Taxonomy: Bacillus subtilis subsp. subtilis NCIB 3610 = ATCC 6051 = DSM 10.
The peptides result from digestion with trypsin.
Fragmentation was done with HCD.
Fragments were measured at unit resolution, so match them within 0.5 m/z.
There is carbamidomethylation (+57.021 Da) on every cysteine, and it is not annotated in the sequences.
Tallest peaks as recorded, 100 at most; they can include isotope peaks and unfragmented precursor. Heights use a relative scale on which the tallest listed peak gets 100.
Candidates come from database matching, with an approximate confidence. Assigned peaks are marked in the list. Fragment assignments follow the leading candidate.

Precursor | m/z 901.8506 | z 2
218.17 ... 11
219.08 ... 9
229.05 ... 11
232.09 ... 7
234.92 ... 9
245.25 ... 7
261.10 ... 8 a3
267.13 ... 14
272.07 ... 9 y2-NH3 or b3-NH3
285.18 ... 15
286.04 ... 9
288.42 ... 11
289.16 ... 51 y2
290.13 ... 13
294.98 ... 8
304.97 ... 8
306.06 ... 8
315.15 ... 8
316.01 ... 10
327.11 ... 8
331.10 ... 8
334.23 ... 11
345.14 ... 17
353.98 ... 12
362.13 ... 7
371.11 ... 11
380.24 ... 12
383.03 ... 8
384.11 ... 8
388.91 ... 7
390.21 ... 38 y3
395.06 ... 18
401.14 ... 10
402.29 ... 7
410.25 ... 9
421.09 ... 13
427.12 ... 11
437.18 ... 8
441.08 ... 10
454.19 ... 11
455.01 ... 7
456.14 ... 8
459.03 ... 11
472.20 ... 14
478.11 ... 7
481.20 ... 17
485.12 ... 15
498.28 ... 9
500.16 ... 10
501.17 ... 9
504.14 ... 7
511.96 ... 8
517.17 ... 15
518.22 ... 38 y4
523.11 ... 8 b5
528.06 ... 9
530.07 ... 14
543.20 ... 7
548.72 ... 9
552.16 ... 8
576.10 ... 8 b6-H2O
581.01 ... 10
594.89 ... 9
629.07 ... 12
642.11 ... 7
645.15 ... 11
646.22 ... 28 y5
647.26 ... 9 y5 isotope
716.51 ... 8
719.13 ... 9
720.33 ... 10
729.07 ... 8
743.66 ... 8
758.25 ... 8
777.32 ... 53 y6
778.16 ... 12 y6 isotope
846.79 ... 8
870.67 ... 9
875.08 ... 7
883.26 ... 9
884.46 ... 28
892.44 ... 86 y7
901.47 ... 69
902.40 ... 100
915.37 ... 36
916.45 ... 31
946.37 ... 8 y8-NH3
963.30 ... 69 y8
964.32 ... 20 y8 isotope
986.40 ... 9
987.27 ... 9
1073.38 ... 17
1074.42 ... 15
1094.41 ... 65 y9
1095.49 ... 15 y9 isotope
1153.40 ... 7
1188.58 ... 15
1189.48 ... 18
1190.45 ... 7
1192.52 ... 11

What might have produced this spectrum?
AGCSM[Oxidation]ADMADMQQTNR
Conf.: 99%

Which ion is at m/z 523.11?
The ion b5 gives the peak at m/z 523.11; it corresponds to the first 5 residues (AGCSM), charge 1+.